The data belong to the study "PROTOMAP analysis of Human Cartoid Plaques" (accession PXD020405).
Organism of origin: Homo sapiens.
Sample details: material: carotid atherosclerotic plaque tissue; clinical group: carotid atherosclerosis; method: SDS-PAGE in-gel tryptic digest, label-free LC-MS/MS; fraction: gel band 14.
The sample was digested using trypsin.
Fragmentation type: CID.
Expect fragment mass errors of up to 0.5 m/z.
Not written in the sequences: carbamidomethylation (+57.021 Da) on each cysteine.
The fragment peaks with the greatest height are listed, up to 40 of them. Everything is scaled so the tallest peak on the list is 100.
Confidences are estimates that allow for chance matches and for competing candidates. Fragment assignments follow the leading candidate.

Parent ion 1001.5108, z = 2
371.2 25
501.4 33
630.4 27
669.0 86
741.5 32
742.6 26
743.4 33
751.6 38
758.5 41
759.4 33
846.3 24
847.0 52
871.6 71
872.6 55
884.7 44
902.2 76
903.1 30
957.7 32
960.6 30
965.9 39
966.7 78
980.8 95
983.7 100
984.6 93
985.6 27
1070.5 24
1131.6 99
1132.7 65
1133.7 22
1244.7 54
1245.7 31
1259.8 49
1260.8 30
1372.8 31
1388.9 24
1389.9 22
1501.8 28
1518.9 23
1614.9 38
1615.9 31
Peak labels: 501.4 is y4; 630.4 is y5; 743.4 is b6; 751.6 is b12²⁺; 758.5 is y6; 871.6 is y7; 902.2 is y14²⁺; 1131.6 is b9 or y9; 1244.7 is b10; 1245.7 is b10 M+1; 1259.8 is y10; 1260.8 is y10 M+1; 1372.8 is b11; 1388.9 is y11; 1389.9 is y11 M+1; 1501.8 is b12; 1614.9 is b13; 1615.9 is b13 M+1
Ranked matches:
* AQK[Acetyl]DEEKMEIQEIQLK 0.90
Modifications: acetylation on K3; Molecular formula: C85H144N22O31S; Calculated mass: 2001.0089 Da; Precursor error: -0.9 ppm; Intensity explained: 42%; Bond coverage: 8 of 15; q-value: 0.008; Protein: Tropomyosin alpha-1 chain (TPM1, P09493); Protein positions: 134-149; Organism: Homo sapiens